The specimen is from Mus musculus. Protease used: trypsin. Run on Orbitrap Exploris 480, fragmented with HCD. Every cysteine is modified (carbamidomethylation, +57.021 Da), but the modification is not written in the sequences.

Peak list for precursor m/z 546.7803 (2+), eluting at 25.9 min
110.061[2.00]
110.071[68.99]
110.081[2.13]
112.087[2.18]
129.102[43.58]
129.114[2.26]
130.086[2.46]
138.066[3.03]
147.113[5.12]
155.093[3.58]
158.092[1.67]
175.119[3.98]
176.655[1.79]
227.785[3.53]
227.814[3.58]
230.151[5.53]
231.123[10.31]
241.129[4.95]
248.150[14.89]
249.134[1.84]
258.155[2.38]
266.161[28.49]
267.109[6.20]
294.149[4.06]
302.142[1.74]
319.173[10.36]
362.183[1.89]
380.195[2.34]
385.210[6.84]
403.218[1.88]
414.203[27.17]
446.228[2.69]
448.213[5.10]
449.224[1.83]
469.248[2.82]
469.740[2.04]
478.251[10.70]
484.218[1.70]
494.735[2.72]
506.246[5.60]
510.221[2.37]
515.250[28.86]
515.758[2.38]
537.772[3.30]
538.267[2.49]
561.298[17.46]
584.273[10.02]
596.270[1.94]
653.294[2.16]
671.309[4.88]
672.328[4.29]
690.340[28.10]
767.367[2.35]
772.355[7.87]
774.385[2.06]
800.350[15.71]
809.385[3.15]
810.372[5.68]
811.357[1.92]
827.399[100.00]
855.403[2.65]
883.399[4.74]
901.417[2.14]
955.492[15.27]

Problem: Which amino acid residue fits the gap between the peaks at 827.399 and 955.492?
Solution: A difference of 128.093 is observed; it matches lysine (K), residue mass 128.095.

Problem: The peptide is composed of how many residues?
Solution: 9 residues.

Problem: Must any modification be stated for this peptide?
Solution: No reportable modification.

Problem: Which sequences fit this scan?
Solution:
  HKHEIESGR, probability 0.99

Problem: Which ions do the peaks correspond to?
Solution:
110.071 → imm. H
112.087 → imm. R-NH3
129.114 → imm. R
158.092 → y_1-NH3
175.119 → y_1
248.150 → b_2-H2O
249.134 → b_2-NH3
266.161 → b_2
267.109 → int(HE)
302.142 → y_3-NH3
319.173 → y_3
362.183 → int(HEI-H2O)
380.195 → int(HEI)
385.210 → b_3-H2O
403.218 → b_3
414.203 → y_7^2
448.213 → y_4
469.248 → y_8-H2O^2
469.740 → y_8-NH3^2
478.251 → y_8^2
537.772 → prec-H2O^2
538.267 → prec-NH3^2
561.298 → y_5
672.328 → y_6-H2O
690.340 → y_6
774.385 → b_6
809.385 → y_7-H2O
810.372 → y_7-NH3
827.399 → y_7
901.417 → b_8-NH3
955.492 → y_8

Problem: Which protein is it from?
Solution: GTP-binding protein 1 (Gtpbp1, O08582), residues 199 to 207.

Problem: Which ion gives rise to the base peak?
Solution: That peak, m/z 827.399, is y_7: the last 7 residues (HEIESGR), charge 1+.